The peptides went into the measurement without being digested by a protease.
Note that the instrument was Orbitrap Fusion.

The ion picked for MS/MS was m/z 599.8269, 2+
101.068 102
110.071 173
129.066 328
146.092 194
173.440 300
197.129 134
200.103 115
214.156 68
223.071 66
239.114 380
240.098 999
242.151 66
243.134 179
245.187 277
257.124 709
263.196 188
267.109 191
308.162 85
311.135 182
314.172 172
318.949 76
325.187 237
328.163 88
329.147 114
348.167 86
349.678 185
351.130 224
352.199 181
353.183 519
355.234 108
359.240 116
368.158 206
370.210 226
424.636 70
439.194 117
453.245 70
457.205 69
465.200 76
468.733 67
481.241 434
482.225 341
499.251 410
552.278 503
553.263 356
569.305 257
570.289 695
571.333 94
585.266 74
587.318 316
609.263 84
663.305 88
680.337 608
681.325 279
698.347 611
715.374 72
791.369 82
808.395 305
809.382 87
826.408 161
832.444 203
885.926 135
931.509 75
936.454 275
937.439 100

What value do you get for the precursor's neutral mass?
1197.639 Da, obtained as 2 × (m/z − 1.00728).

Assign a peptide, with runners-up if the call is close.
{"QQIEAQQQLL": "99%"}

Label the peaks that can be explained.
200.103: internal AQ, 214.156: internal QI-CO, 239.114: b2-H2O, 240.098: b2-NH3, 242.151: internal QI, 243.134: internal IE, 245.187: y2, 257.124: b2, 311.135: internal EAQ-H2O, 314.172: internal IEA, 328.163: internal AQQ, 329.147: internal EAQ, 352.199: b3-H2O, 353.183: b3-NH3, 355.234: y3-H2O, 370.210: b3, 457.205: internal EAQQ, 481.241: b4-H2O, 482.225: b4-NH3, 499.251: b4, 552.278: b5-H2O, 553.263: b5-NH3, 570.289: b5, 680.337: b6-H2O, 681.325: b6-NH3, 698.347: b6, 808.395: b7-H2O, 809.382: b7-NH3, 826.408: b7, 936.454: b8-H2O, 937.439: b8-NH3

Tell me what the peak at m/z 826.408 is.
m/z 826.408 = b7; the first 7 residues (QQIEAQQ), charge 1+.

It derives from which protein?
Apoptosis-stimulating of p53 protein 2 (TP53BP2, Q13625), residues 140 to 149.

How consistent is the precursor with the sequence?
Error +3.2 ppm vs. calculated m/z 599.8250.